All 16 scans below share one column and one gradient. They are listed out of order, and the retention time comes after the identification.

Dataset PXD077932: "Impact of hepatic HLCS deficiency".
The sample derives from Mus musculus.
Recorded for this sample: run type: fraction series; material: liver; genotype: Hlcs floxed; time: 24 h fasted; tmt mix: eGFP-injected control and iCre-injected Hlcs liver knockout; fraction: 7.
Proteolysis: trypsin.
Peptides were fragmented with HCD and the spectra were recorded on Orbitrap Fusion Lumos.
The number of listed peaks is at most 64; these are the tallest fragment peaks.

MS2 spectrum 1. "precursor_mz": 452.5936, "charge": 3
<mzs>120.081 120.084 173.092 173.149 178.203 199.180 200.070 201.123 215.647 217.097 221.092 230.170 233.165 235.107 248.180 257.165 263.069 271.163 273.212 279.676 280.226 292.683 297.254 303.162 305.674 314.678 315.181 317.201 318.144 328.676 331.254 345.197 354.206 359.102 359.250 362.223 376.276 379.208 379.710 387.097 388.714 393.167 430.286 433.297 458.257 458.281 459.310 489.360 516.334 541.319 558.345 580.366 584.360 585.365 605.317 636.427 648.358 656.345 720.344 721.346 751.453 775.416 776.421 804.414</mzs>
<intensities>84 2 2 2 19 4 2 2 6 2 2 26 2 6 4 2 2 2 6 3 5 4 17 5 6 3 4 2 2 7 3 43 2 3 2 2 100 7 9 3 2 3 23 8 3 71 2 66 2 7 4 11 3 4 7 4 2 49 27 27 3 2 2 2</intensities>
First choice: (tmt)-DIM(ox)DFLK(tmt) (99%)
Peak identities: 120.08 F immonium | 230.17 intact tag | 263.07 M(ox)D internal | 317.20 a1 | 345.20 b1 | 359.25 y1-NH3 | 376.28 y1 | 430.29 a2 | 458.28 b2 | 489.36 y2 | 541.32 b3-CH4SO | 605.32 b3 | 636.43 y3 | 656.35 b4-CH4SO | 720.34 b4 | 751.45 y4
RT (min): 63.9

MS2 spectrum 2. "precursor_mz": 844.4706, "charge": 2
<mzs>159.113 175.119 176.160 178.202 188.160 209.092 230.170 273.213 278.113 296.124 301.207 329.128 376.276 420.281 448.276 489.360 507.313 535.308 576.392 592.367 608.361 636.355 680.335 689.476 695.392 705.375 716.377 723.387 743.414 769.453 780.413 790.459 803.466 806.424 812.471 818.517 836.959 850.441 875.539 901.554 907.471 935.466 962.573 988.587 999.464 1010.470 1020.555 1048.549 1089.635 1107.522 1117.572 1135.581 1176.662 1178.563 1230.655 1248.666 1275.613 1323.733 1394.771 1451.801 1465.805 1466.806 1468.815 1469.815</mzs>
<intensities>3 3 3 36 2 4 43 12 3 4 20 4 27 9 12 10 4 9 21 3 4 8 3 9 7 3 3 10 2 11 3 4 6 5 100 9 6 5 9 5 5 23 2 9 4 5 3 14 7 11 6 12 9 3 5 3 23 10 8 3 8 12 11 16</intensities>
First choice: (tmt)-AFSTSM(ox)EISIK(tmt) (99%)
Peak identities: 230.17 intact tag | 273.21 a1 | 301.21 b1 | 376.28 y1 | 420.28 a2 | 448.28 b2 | 489.36 y2 | 507.31 a3 | 535.31 b3 | 576.39 y3 | 608.36 a4 | 636.36 b4 | 689.48 y4 | 695.39 a5 | 705.38 b5-H2O | 723.39 b5 | 806.42 b6-CH4SO | 812.47 parent-CH4SO++ | 818.52 y5 | 901.55 y6-CH4SO | 935.47 b7-CH4SO | 988.59 y7-CH4SO | 999.46 b7 | 1048.55 b8-CH4SO | 1089.64 y8-CH4SO | 1135.58 b9-CH4SO | 1176.66 y9-CH4SO | 1248.67 b10-CH4SO | 1323.73 y10-CH4SO
RT (min): 56.2

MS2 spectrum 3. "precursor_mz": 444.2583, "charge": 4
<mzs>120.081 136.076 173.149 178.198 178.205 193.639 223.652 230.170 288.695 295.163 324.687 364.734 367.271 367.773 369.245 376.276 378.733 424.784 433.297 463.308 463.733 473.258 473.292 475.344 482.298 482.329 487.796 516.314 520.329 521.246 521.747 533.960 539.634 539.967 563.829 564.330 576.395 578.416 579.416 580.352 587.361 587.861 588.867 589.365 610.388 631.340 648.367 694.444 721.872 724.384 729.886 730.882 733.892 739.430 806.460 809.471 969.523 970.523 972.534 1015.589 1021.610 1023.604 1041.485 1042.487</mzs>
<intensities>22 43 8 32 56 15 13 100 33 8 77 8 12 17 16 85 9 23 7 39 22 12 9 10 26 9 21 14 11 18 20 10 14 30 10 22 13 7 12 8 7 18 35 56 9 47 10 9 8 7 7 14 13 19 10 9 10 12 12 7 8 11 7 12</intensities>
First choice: (tmt)-RFDYDDK(tmt)K(tmt) (99%)
Peak identities: 120.08 F immonium | 136.08 Y immonium | 193.64 b1++ | 230.17 intact tag | 324.69 b3++ | 367.27 y2++ | 376.28 y1 | 424.78 y3++ | 463.73 b5++ | 473.29 y4-H2O++ | 482.30 y4++ | 516.31 b2-NH3 | 521.25 b6++ | 521.75 b6++ 13C | 563.83 y5++ | 631.34 b3-NH3 | 648.37 b3 | 1041.49 b6
RT (min): 37.8

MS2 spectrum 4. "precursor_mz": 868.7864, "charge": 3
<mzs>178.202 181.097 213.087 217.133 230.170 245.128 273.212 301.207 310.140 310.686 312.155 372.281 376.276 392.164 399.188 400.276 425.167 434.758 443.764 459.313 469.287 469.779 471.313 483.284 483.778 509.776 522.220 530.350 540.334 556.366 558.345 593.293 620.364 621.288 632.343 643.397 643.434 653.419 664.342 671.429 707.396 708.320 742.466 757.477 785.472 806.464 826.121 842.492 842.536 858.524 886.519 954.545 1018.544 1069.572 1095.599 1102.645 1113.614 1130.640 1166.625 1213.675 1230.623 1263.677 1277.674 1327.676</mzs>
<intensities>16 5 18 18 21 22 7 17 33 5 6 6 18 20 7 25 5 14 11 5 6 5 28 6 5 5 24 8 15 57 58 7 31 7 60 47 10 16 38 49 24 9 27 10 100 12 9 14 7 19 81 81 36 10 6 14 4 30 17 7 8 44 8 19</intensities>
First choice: (tmt)-AVASLNTPFM(ox)PPDPDVSPM(ox)K(tmt) (99%)
Peak identities: 213.09 PD internal | 217.13 PF-CO internal | 230.17 intact tag | 245.13 PF internal | 273.21 a1 | 301.21 b1 | 310.14 PPD internal | 310.69 y3++ | 312.16 PDV internal | 372.28 a2 | 376.28 y1 | 392.16 PFM(ox) internal | 399.19 PDVS internal | 400.28 b2 | 425.17 PDPD internal | 459.31 y2-CH4SO | 471.31 b3 | 509.78 y7++ | 522.22 PPDPD internal | 530.35 a4 | 540.33 b4-H2O | 556.37 y3-CH4SO | 558.35 b4 | 620.36 y3 | 621.29 PPDPDV internal | 632.34 y10-CH4SO++ | 643.40 y4-CH4SO | 643.43 a5 | 653.42 b5-H2O | 664.34 y10++ | 671.43 b5 | 707.40 y4 | 742.47 y5-CH4SO | 757.48 a6 | 785.47 b6 | 806.46 y5 | 858.52 a7 | 886.52 b7 | 954.55 y7-CH4SO | 1018.54 y7 | 1069.57 y8-CH4SO | 1102.65 a9 | 1113.61 b9-NH3 | 1130.64 b9 | 1166.63 y9-CH4SO | 1213.68 b10-CH4SO | 1230.62 y9 | 1263.68 y10-CH4SO | 1277.67 b10 | 1327.68 y10
RT (min): 61.0

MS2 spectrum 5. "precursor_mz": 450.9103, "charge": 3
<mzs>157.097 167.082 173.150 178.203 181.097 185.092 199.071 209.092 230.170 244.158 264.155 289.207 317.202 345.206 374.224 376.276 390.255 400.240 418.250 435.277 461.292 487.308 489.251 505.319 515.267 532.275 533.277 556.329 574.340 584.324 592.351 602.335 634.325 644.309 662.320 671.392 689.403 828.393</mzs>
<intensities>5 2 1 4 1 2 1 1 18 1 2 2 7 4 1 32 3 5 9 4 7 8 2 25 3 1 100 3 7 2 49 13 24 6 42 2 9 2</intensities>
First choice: (tmt)-STDEPSEK(tmt) (99%)
Peak identities: 157.10 PS-CO internal | 167.08 PS-H2O internal | 185.09 PS internal | 230.17 intact tag | 244.16 y2-H2O++ | 289.21 a1 | 317.20 b1 | 345.21 y4++ | 376.28 y1 | 390.26 a2 | 400.24 b2-H2O | 418.25 b2 | 487.31 y2-H2O | 505.32 y2 | 515.27 b3-H2O | 533.28 b3 | 574.34 y3-H2O | 592.35 y3 | 634.33 a4 | 644.31 b4-H2O | 662.32 b4 | 671.39 y4-H2O | 689.40 y4 | 828.39 b6-H2O
RT (min): 22.0

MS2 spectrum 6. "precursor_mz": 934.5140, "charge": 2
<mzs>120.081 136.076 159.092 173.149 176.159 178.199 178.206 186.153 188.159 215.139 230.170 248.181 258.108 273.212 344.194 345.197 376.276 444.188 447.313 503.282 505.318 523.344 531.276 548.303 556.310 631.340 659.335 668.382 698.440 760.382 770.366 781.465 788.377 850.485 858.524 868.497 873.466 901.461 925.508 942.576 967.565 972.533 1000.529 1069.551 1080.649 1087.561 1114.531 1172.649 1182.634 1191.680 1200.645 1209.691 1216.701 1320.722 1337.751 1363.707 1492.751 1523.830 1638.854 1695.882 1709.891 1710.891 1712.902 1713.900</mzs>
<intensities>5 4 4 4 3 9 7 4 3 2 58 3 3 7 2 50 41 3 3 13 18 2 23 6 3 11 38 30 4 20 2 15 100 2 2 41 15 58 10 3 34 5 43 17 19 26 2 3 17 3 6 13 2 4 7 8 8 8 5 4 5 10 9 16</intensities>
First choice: (tmt)-DWQEIVSLYEK(tmt) (99%)
Peak identities: 136.08 Y immonium | 159.09 W immonium | 230.17 intact tag | 258.11 QE internal | 345.20 b1 | 376.28 y1 | 444.19 WQE internal | 503.28 a2 | 505.32 y2 | 531.28 b2 | 631.34 a3 | 659.34 b3 | 668.38 y3 | 760.38 a4 | 770.37 b4-H2O | 781.47 y4 | 788.38 b4 | 850.49 y5-H2O | 868.50 y5 | 873.47 a5 | 901.46 b5 | 925.51 parent-H2O++ | 967.57 y6 | 972.53 a6 | 1000.53 b6 | 1069.55 b7-H2O | 1080.65 y7 | 1087.56 b7 | 1172.65 a8 | 1182.63 b8-H2O | 1191.68 y8-H2O | 1200.65 b8 | 1209.69 y8 | 1320.72 y9-NH3 | 1337.75 y9 | 1363.71 b9 | 1492.75 b10 | 1523.83 y10
RT (min): 72.0

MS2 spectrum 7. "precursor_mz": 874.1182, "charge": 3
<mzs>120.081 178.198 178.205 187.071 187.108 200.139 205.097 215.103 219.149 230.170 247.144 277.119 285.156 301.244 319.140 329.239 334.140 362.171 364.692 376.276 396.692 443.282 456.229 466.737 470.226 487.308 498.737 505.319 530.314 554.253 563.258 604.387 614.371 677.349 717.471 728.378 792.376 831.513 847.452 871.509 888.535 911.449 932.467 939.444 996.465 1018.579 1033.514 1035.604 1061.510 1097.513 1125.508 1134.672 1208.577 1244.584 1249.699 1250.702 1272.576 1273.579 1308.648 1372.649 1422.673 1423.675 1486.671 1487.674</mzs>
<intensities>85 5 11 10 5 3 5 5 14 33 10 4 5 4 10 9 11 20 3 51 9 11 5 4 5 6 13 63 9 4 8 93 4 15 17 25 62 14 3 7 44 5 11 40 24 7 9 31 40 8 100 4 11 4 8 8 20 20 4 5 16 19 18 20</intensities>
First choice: (tmt)-VNSM(ox)DFGEFVDVFGNIVEK(tmt) (99%)
Peak identities: 120.08 F immonium | 187.07 GE internal | 187.11 VD-CO internal | 205.10 FG internal | 215.10 VD internal | 219.15 FV-CO internal | 230.17 intact tag | 247.14 FV internal | 277.12 EF internal | 285.16 GNI internal | 301.24 a1 | 319.14 FGN internal | 329.24 b1 | 334.14 FGE internal | 362.17 FVD internal | 376.28 y1 | 443.28 b2 | 487.31 y2-H2O | 505.32 y2 | 530.31 b3 | 604.39 y3 | 677.35 b4 | 717.47 y4 | 728.38 b5-CH4SO | 792.38 b5 | 831.51 y5 | 871.51 y6-NH3 | 888.54 y6 | 911.45 a6 | 932.47 b7-CH4SO | 939.44 b6 | 996.47 b7 | 1018.58 y7-NH3 | 1035.60 y7 | 1061.51 b8-CH4SO | 1097.51 a8 | 1125.51 b8 | 1134.67 y8 | 1208.58 b9-CH4SO | 1244.58 a9 | 1249.70 y9 | 1250.70 y9 13C | 1272.58 b9 | 1273.58 b9 13C | 1422.67 b11-CH4SO | 1423.68 b11-CH4SO 13C | 1486.67 b11 | 1487.67 b11 13C
RT (min): 78.7

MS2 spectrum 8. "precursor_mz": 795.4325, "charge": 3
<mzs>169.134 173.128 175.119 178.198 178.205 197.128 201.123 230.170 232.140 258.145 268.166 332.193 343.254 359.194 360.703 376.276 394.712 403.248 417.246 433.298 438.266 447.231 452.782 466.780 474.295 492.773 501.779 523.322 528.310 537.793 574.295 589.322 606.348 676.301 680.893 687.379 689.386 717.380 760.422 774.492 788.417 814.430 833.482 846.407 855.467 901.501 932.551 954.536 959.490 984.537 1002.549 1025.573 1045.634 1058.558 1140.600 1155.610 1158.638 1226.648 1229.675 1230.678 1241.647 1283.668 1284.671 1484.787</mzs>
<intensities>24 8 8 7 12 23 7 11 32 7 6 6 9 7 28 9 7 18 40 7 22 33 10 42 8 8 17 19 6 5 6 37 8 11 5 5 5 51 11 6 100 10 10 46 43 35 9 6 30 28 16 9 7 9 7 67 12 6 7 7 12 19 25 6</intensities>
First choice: (tmt)-IMDQAITVGAPVIGLNDSGGAR (99%)
Peak identities: 169.13 PV-CO internal | 173.13 TV-CO internal | 175.12 y1 | 197.13 PV internal | 201.12 TV internal | 230.17 intact tag | 258.15 TVG internal | 268.17 APV internal | 343.25 b1 | 447.23 y5 | 474.30 b2 | 589.32 b3 | 676.30 y7 | 689.39 a4 | 717.38 b4 | 760.42 a5 | 788.42 b5 | 846.41 y9 | 901.50 b6 | 959.49 y10 | 984.54 b7-H2O | 1002.55 b7 | 1058.56 y11 | 1155.61 y12 | 1158.64 b9 | 1226.65 y13 | 1229.68 b10 | 1230.68 b10 13C | 1283.67 y14 | 1284.67 y14 13C
RT (min): 66.7

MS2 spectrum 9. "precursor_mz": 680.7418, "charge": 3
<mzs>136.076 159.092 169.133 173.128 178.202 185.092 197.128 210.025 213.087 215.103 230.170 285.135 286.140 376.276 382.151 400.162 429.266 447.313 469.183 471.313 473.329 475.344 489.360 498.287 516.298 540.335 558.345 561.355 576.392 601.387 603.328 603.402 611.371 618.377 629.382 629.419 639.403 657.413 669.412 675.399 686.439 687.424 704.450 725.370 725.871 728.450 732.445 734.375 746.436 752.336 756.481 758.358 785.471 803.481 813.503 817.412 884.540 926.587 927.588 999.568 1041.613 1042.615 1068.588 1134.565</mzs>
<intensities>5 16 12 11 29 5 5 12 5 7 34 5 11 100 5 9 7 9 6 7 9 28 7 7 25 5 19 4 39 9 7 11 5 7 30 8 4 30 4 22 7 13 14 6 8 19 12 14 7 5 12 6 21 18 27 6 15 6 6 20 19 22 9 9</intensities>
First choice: (tmt)-LGASVVGIDPVAENIK(tmt) (99%)
Peak identities: 230.17 intact tag | 286.14 GID internal | 376.28 y1 | 471.31 b3 | 489.36 y2 | 540.34 b4-H2O | 558.35 b4 | 603.40 y3 | 629.42 a5 | 639.40 b5-H2O | 657.41 b5 | 732.45 y4 | 756.48 b6 | 803.48 y5 | 813.50 b7 | 884.54 y6-H2O | 926.59 b8 | 927.59 b8 13C | 1041.61 b9 | 1042.62 b9 13C
RT (min): 64.5

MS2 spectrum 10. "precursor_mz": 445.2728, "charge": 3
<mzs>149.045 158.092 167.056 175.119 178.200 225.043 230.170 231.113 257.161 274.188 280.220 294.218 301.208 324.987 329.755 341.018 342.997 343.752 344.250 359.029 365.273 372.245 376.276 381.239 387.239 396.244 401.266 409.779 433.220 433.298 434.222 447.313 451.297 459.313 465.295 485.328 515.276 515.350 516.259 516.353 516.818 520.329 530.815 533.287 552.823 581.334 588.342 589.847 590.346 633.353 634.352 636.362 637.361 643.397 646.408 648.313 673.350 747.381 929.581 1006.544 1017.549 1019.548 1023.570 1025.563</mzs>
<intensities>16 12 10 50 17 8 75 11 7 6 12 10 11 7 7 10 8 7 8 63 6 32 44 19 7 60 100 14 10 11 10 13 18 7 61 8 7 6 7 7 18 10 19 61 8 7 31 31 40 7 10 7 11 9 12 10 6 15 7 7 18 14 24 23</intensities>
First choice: (tmt)-K(tmt)VDQMVR (99%)
Peak identities: 158.09 y1-NH3 | 175.12 y1 | 230.17 intact tag | 257.16 y2-NH3 | 274.19 y2 | 294.22 b1++ | 343.75 b2++ | 401.27 b3++ | 465.30 b4++ | 515.28 y4-H2O | 516.26 y4-NH3 | 530.82 b5++ | 533.29 y4 | 648.31 y5 | 747.38 y6 | 929.58 b4
RT (min): 31.0

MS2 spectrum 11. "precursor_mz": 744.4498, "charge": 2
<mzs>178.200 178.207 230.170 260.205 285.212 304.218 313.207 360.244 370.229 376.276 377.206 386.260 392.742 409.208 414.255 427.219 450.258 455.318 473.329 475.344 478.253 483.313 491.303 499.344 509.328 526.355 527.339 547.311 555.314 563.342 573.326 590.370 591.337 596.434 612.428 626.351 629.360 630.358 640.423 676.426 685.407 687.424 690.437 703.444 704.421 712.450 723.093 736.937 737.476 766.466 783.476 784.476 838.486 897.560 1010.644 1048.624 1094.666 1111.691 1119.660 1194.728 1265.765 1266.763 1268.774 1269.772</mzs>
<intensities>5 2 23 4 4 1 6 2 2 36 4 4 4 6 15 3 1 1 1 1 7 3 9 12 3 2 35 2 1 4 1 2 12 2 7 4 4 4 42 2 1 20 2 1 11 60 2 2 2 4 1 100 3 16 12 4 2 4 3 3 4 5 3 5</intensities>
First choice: (tmt)-M(ox)TILPPVDK(tmt) (99%)
Peak identities: 230.17 intact tag | 376.28 y1 | 377.21 b1 | 392.74 y5++ | 409.21 PPVD internal | 414.26 b2-CH4SO | 450.26 a2 | 478.25 b2 | 491.30 y2 | 527.34 b3-CH4SO | 563.34 a3 | 573.33 b3-H2O | 590.37 y3 | 591.34 b3 | 640.42 b4-CH4SO | 676.43 a4 | 687.42 y4 | 704.42 b4 | 712.45 parent-CH4SO++ | 737.48 b5-CH4SO | 766.47 y5-H2O | 784.48 y5 | 897.56 y6 | 1010.64 y7 | 1048.62 b8-CH4SO | 1094.67 y8-NH3 | 1111.69 y8
RT (min): 54.2

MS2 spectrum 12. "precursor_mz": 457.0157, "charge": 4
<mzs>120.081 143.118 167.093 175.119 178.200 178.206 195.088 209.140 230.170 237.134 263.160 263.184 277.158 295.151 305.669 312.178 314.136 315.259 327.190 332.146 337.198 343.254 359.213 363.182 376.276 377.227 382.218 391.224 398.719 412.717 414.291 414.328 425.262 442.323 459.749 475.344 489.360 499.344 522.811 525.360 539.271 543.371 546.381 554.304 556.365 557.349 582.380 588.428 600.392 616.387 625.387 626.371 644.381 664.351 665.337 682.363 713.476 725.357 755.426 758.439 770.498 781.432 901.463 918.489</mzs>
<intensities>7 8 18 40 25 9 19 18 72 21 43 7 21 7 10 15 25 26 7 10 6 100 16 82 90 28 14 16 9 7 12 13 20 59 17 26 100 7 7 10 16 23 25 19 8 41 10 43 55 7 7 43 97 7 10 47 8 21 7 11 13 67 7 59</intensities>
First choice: (tmt)-LVTGIGHHVQELHR (99%)
Peak identities: 175.12 y1 | 230.17 intact tag | 295.15 y2-NH3 | 312.18 y2 | 315.26 a1 | 332.15 GHH internal | 343.25 b1 | 382.22 y6-H2O++ | 391.22 y6++ | 414.33 a2 | 425.26 y3 | 442.32 b2 | 459.75 y7++ | 522.81 b8++ | 525.36 b3-H2O | 543.37 b3 | 554.30 y4 | 582.38 b4-H2O | 600.39 b4 | 664.35 y5-H2O | 665.34 y5-NH3 | 682.36 y5 | 713.48 b5 | 770.50 b6 | 781.43 y6 | 901.46 y7-NH3 | 918.49 y7
RT (min): 41.9

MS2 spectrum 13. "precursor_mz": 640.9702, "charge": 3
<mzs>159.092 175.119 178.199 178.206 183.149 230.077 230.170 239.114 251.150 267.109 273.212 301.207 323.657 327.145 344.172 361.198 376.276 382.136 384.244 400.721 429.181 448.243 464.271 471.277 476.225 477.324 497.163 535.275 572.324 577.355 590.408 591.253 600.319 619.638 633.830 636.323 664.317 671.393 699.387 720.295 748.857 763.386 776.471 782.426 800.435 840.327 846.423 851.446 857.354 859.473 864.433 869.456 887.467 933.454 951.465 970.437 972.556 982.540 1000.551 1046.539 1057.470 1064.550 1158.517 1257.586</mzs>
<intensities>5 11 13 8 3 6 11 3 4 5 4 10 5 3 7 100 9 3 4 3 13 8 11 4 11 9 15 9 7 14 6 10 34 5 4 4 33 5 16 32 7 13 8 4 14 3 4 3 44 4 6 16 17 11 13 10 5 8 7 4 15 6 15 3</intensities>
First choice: (tmt)-AM(ox)SEVTSLHEDDWR (99%)
Peak identities: 159.09 W immonium | 175.12 y1 | 230.17 intact tag | 239.11 HE-CO internal | 251.15 LH internal | 267.11 HE internal | 273.21 a1 | 301.21 b1 | 344.17 y2-NH3 | 361.20 y2 | 382.14 HED internal | 384.24 b2-CH4SO | 429.18 y6++ | 448.24 b2 | 471.28 b3-CH4SO | 476.23 y3 | 497.16 HEDD internal | 535.28 b3 | 591.25 y4 | 600.32 b4-CH4SO | 619.64 parent-CH4SO+++ | 636.32 a4 | 664.32 b4 | 699.39 b5-CH4SO | 720.30 y5 | 763.39 b5 | 800.44 b6-CH4SO | 840.33 y6-NH3 | 846.42 b6-H2O | 857.35 y6 | 864.43 b6 | 887.47 b7-CH4SO | 933.45 b7-H2O | 951.47 b7 | 970.44 y7 | 1000.55 b8-CH4SO | 1046.54 b8-H2O | 1057.47 y8 | 1064.55 b8 | 1158.52 y9 | 1257.59 y10
RT (min): 45.0

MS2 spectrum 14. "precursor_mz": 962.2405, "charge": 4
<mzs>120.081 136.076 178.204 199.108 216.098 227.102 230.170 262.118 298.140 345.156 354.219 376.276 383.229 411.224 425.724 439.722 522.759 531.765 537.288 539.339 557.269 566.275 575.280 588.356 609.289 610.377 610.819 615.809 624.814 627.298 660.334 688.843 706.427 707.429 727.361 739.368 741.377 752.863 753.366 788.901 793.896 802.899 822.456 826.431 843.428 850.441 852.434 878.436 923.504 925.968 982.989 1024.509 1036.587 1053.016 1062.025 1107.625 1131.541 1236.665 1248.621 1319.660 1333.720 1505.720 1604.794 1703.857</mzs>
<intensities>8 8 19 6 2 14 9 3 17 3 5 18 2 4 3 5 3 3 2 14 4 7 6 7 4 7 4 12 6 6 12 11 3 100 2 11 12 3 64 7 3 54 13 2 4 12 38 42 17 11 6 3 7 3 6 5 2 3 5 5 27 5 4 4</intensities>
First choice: (tmt)-GYSFGHPSSVAGEVVFNTGLGGYPEALTDPAYK(tmt) (99%)
Peak identities: 120.08 F immonium | 136.08 Y immonium | 199.11 PE-CO internal | 216.10 NT internal | 227.10 PE internal | 230.17 intact tag | 262.12 FN internal | 298.14 PEA internal | 354.22 y4++ | 376.28 y1 | 411.22 PEAL internal | 439.72 b6++ | 522.76 b8-H2O++ | 531.77 b8++ | 537.29 b3 | 539.34 y2 | 566.28 b9-H2O++ | 575.28 b9++ | 610.38 y3 | 615.81 b10-H2O++ | 624.81 b10++ | 627.30 PEALTD internal | 660.33 b11++ | 688.84 b12++ | 707.43 y4 | 741.38 b5 | 753.37 b13++ | 793.90 b14-H2O++ | 802.90 b14++ | 822.46 y5 | 843.43 b15-H2O++ | 850.44 a6 | 852.43 b15++ | 878.44 b6 | 923.50 y6 | 925.97 b16++ | 982.99 b17++ | 1024.51 b18-H2O++ | 1036.59 y7 | 1053.02 b19-H2O++ | 1062.03 b19++ | 1107.63 y8 | 1131.54 b9-H2O | 1236.67 y9 | 1248.62 b10 | 1319.66 b11 | 1333.72 y10 | 1505.72 b13 | 1604.79 b14 | 1703.86 b15
RT (min): 88.2

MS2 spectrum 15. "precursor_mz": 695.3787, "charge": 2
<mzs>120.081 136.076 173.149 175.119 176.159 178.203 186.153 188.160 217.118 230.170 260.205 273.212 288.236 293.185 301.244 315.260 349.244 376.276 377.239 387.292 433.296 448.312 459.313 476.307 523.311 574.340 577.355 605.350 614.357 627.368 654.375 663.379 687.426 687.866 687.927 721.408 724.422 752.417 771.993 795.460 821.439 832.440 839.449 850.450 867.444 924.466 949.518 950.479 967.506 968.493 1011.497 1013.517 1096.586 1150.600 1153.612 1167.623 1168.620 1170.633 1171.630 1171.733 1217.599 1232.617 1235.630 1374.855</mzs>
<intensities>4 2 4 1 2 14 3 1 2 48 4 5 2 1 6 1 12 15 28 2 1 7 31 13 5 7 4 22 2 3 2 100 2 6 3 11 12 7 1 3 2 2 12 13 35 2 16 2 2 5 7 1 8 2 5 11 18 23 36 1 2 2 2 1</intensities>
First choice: (tmt)-FVEFDM(ox)K(tmt) (99%)
Peak identities: 120.08 F immonium | 230.17 intact tag | 349.24 a1 | 376.28 y1 | 377.24 b1 | 448.31 a2 | 459.31 y2-CH4SO | 476.31 b2 | 523.31 y2 | 574.34 y3-CH4SO | 577.36 a3 | 605.35 b3 | 663.38 parent-CH4SO++ | 721.41 y4-CH4SO | 724.42 a4 | 752.42 b4 | 839.45 a5 | 850.45 y5-CH4SO | 867.44 b5 | 949.52 y6-CH4SO | 950.48 b6-CH4SO | 1013.52 y6
RT (min): 59.0

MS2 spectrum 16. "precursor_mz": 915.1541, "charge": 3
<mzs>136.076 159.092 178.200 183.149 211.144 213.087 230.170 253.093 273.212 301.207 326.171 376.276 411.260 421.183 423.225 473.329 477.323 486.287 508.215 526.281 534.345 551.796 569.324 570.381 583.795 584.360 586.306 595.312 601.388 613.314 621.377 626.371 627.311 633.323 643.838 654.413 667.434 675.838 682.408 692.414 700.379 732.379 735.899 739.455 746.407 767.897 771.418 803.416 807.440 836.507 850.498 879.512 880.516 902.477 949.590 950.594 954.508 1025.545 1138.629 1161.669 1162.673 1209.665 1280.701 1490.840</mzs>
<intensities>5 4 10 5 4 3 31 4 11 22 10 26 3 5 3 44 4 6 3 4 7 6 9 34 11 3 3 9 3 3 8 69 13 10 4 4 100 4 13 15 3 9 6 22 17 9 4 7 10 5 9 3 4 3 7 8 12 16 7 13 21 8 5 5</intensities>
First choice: (tmt)-AANM(ox)IPAHDSPLAALAFDASGTK(tmt) (99%)
Peak identities: 230.17 intact tag | 273.21 a1 | 301.21 b1 | 376.28 y1 | 421.18 PAHD internal | 477.32 y2 | 486.29 b3 | 508.22 PAHDS internal | 526.28 b8++ | 534.35 y3 | 569.32 b4-CH4SO | 583.80 b9++ | 621.38 y4 | 627.31 b10++ | 633.32 b4 | 675.84 b11++ | 682.41 b5-CH4SO | 692.41 y5 | 732.38 b12++ | 746.41 b5 | 767.90 b13++ | 803.42 b14++ | 807.44 y6 | 850.50 b7-CH4SO | 954.51 y7 | 1025.55 y8 | 1138.63 y9 | 1209.67 y10 | 1280.70 y11 | 1490.84 y13
Probably co-isolated: (tmt)-APLDIPIPDPPPK(tmt) (2+, m/z 914.55): 473.33 y2 | 570.38 y3 | 626.37 b4 | 667.43 y4 | 739.46 b5 | 836.51 b6 | 879.51 y6 | 949.59 b7 | 1161.67 b9
RT (min): 64.1